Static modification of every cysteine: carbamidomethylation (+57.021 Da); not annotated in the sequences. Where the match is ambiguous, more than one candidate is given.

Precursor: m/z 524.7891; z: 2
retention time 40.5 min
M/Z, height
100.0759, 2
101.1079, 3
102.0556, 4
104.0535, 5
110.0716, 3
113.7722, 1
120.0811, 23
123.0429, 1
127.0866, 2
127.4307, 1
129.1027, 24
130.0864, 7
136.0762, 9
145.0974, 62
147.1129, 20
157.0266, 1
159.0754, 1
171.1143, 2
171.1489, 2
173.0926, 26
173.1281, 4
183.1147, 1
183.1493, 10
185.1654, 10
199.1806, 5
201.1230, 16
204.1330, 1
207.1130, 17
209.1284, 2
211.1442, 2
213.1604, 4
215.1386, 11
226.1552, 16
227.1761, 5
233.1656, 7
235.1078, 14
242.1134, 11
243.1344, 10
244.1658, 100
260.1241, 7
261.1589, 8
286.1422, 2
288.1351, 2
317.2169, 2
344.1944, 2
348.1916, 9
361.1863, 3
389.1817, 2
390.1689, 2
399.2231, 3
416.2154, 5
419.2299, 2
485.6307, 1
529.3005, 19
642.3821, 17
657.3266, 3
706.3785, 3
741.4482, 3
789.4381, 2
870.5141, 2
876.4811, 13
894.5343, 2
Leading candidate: TASFILGDPK
Match confidence: confident, 99%
Modified residues: none
Formula: C48H77N11O15
Calculated monoisotopic mass: 1047.5601 Da
Precursor error: +3.4 ppm
Matched intensity: 77%
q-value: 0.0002
From protein: Alanine--tRNA ligase (alaS, S6A904)
Protein positions: 289-298
Neutral mass: 1047.564 Da
Fragment annotation:
y1	147.1129
y2	244.1658
y4	416.2154
y5	529.3005
y6	642.3821
y8	876.4811
b2	173.0926
b3	260.1241
y1-H2O	129.1027
y1-NH3	130.0864
y2-H2O	226.1552
b3-H2O	242.1134
b4-H2O	389.1817
a2	145.0974
internal-AS	159.0754
internal-LG	171.1143
internal-IL-CO	199.1806
internal-SF-CO	207.1130
internal-IL	227.1761
internal-FI-CO	233.1656
internal-SF	235.1078
internal-FI	261.1589
internal-LGD	286.1422
internal-SFI	348.1916
internal-ILGD	399.2231
internal-ASFI	419.2299
K immonium	101.1079
F immonium	120.0811

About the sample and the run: Digestion protease: trypsin. Instrument used: Q Exactive.